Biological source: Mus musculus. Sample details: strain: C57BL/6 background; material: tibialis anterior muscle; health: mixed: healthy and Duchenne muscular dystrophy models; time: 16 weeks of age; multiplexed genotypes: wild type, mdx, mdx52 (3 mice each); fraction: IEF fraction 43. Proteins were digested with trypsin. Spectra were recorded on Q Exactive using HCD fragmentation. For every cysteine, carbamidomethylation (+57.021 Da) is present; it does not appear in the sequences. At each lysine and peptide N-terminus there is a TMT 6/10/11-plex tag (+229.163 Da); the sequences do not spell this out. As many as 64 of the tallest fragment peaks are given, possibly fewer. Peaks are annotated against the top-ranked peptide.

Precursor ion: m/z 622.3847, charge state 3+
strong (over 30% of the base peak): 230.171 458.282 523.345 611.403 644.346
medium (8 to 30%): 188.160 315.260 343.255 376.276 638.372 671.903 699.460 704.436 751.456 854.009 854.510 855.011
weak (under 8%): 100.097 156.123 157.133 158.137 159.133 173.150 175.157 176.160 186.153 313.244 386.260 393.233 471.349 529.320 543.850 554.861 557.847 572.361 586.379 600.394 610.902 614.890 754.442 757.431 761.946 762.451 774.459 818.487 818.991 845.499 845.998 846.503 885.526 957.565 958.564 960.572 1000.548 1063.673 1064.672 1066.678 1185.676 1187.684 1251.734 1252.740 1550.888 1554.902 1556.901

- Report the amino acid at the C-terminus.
  That is lysine (K).

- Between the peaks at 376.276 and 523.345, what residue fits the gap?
  Observed 147.069, residue mass 147.068, matched to phenylalanine (F).

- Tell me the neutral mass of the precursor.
  Using (m/z − 1.00728) × 3, the mass is 1864.132 Da.

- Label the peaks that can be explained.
  - y1, 376.28
- y2, 523.35
- y3, 638.37
- y4, 751.46
- y5++, 554.86
- y6++, 611.40
- y8++, 704.44
- y9++, 761.95
- b1, 343.26
- b2, 458.28
- b3, 529.32
- b4, 644.35
- b5, 757.43
- b6++, 557.85
- b8++, 671.90
- a1, 315.26
- internal LK, 471.35
- internal DLK, 586.38
- internal DLKL, 699.46
- whole tag, 230.17
- y9++ M+1, 762.45

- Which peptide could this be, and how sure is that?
  IDADLKLDFK [99%]

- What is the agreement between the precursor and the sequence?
  Calculated m/z: 622.3832; error: +2.4 ppm.

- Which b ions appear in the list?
  b1, b2, b3, b4, b5, b6 and b8.

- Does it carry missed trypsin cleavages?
  Cleavage did not occur after K6; the total is 1.

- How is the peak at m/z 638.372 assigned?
  The annotation at m/z 638.372 is y3, which stands for the last 3 residues (DFK), charge 1+.